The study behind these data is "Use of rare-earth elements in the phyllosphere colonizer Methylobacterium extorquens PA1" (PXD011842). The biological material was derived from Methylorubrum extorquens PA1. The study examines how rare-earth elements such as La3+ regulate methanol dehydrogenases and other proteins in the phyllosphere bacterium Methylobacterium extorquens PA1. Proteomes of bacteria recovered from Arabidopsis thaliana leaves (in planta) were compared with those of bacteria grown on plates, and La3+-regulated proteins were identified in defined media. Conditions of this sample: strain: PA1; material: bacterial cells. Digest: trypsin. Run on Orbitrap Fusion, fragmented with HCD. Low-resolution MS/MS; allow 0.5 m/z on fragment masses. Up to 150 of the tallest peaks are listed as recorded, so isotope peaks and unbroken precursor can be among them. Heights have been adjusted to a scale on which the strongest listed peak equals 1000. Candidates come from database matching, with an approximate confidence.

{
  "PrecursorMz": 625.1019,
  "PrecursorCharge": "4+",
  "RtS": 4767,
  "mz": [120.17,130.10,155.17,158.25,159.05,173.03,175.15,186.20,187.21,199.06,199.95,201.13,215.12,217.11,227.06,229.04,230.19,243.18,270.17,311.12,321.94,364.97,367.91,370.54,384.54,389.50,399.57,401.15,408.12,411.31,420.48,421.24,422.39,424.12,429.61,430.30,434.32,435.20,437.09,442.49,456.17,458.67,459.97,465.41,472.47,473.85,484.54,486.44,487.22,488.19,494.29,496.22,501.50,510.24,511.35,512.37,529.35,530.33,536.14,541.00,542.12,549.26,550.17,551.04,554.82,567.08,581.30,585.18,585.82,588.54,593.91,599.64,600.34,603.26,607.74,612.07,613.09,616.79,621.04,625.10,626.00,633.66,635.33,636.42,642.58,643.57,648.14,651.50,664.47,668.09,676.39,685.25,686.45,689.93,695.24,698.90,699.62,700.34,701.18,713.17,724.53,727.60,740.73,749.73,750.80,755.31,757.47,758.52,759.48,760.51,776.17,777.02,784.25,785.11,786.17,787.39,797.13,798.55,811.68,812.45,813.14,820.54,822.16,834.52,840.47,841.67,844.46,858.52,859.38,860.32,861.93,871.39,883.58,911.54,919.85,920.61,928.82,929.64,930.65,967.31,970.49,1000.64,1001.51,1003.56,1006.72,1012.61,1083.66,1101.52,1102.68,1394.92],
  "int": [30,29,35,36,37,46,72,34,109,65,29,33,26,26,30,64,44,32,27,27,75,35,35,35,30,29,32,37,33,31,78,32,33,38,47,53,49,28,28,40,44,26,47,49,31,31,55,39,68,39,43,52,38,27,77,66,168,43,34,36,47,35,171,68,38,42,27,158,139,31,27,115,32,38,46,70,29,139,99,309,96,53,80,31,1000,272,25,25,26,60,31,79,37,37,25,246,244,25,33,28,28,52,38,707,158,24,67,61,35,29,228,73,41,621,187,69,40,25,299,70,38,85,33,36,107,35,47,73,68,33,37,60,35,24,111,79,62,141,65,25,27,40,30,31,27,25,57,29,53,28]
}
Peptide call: KGETLIDTAATLNAMRPDIIVVR
Confidence in the match: 0.99
PTMs: none | Chemical formula: C108H189N31O34S | Monoisotopic mass: 2496.3734 Da | Precursor error: +2.0 ppm | Explained intensity: 42% | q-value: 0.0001 | Protein's organism: Methylorubrum extorquens | Observed mass: 2496.378 Da
Interpreted peaks:
642.58: b6 or y11++
749.73: y13++
785.11: y14++
811.68: y7
698.90: y12++
776.17: y14-H2O++
550.17: y9++
529.35: b5
929.64: b9
585.82: y10++
599.64: y5
919.85: y17-H2O++
187.21: y3++
840.47: b8-H2O
621.04: precursor-H2O++++
820.54: y15++
858.52: b8
930.65: b9 13C
530.33: b5 13C
1000.64: b10
486.44: y4
186.20: b2
1001.51: b10 13C